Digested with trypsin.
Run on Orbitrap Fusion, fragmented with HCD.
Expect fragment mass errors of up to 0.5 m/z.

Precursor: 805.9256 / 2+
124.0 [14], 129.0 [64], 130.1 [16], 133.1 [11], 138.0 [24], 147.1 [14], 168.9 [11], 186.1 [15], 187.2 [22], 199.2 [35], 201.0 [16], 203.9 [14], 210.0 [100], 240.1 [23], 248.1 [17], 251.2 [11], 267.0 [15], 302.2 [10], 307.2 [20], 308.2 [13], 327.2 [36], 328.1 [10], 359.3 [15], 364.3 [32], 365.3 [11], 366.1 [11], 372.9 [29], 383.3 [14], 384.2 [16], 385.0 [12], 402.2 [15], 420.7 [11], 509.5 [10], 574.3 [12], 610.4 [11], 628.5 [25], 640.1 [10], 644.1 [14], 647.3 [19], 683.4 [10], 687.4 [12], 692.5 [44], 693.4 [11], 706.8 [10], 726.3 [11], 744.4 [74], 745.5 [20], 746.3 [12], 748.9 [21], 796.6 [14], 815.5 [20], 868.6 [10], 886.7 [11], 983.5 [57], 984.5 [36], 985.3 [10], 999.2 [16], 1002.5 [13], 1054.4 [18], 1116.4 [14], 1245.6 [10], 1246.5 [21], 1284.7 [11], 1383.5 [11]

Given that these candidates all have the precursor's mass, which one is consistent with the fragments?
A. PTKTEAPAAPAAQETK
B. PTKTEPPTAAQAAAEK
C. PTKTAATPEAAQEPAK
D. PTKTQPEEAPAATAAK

A, that is, PTKTEAPAAPAAQETK. The b and y ion matches total 14 for A, 6 for B, 6 for C and 5 for D.

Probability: 99%
Ion assignments:
mz,ion
744.4,y7+
129.0,y1-H2O+
983.5,y10+
984.5,y10+ isotope
327.2,b3+
199.2,b2+
745.5,y7+ isotope
815.5,y8+
647.3,y6+
1054.4,y11+
248.1,y2+
147.1,y1+
610.4,b6-H2O+
1284.7,y13+
726.3,y7-H2O+
706.8,y14++